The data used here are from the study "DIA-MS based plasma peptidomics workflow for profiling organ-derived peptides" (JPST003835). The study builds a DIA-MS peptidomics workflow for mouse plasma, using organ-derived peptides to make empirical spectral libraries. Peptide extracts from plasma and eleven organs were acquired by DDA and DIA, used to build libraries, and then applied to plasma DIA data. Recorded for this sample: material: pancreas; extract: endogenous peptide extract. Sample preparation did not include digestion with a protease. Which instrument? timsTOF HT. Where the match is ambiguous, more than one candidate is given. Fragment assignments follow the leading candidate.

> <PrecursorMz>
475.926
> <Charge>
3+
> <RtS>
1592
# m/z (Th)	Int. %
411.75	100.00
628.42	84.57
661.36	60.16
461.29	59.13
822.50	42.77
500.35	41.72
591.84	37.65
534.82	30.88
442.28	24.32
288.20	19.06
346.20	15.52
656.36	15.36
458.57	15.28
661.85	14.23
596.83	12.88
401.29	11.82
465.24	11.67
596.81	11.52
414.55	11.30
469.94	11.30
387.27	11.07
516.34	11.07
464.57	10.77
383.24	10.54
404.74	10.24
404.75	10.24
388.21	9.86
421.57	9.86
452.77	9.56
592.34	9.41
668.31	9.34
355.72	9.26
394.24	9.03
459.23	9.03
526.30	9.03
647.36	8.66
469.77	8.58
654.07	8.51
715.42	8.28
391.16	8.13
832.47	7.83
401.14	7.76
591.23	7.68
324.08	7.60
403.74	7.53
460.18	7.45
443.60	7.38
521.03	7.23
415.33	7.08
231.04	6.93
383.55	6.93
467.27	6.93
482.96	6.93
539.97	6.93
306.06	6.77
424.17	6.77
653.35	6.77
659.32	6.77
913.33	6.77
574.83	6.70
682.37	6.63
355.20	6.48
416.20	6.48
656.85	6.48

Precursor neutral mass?
1424.756 Da, obtained as 3 × (m/z − 1.00728).

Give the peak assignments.
y_2 = 288.20, y_3 = 401.29, y_4 = 500.35, y_5 = 628.42, y_6²⁺ = 383.24, y_7 = 822.50, y_7²⁺ = 411.75, y_8²⁺ = 461.29, y_9²⁺ = 534.82, y_10²⁺ = 591.84, y_11²⁺ = 656.36, y_8-NH3²⁺ = 452.77, y_9-NH3²⁺ = 526.30, y_11-H2O²⁺ = 647.36, internal ENF = 391.16

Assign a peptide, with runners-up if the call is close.
NENFVGHQVLRI (0.99)